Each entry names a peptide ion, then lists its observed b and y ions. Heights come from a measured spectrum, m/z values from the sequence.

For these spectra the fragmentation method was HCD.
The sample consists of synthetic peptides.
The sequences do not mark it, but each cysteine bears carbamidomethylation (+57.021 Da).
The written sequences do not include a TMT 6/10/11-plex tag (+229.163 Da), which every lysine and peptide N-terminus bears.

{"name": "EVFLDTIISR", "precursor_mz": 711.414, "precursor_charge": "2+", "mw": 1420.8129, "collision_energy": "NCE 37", "mz_values": [175.119, 262.151, 359.213, 375.235, 458.281, 488.319, 589.367, 605.350, 704.394, 718.434, 817.478, 833.461, 934.508, 964.546, 1047.592, 1063.615, 1160.676, 1247.708], "intensity_values": [38, 10, 63, 7, 35, 5, 100, 36, 11, 18, 8, 62, 33, 19, 13, 21, 4, 8], "annotation": ["y1", "y2", "b1", "y3", "b2", "y4", "y5", "b3", "y6", "b4", "y7", "b5", "b6", "y8", "b7", "y9", "b8", "b9"]}

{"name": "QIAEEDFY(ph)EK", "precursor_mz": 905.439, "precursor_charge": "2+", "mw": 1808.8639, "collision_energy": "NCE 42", "mz_values": [358.229, 376.276, 471.313, 505.318, 542.350, 671.393, 748.348, 800.435, 895.416, 915.462, 1010.443, 1062.531, 1339.566], "intensity_values": [100, 33, 33, 12, 21, 14, 5, 6, 8, 19, 3, 4, 2], "annotation": ["b1", "y1", "b2", "y2", "b3", "b4", "y3", "b5", "y4", "b6", "y5", "b7", "y8"]}

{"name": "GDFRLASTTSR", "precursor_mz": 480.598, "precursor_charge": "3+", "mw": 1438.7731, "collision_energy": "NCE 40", "mz_values": [175.119, 262.151, 287.192, 353.198, 363.199, 402.219, 409.740, 445.258, 446.254, 464.246, 488.774, 519.788, 539.298, 549.287, 551.278, 577.302, 622.315, 633.338, 705.388, 735.400], "intensity_values": [62, 7, 9, 9, 6, 100, 2, 4, 4, 8, 6, 67, 4, 12, 28, 3, 30, 5, 3, 28], "annotation": ["y1", "y2", "b1", "b4^2+", "y3", "b2", "b5^2+", "b6^2+", "y8^2+", "y4", "b7^2+", "y9^2+", "b8^2+", "b3", "y5", "y10^2+", "y6", "b10^2+", "b4", "y7"]}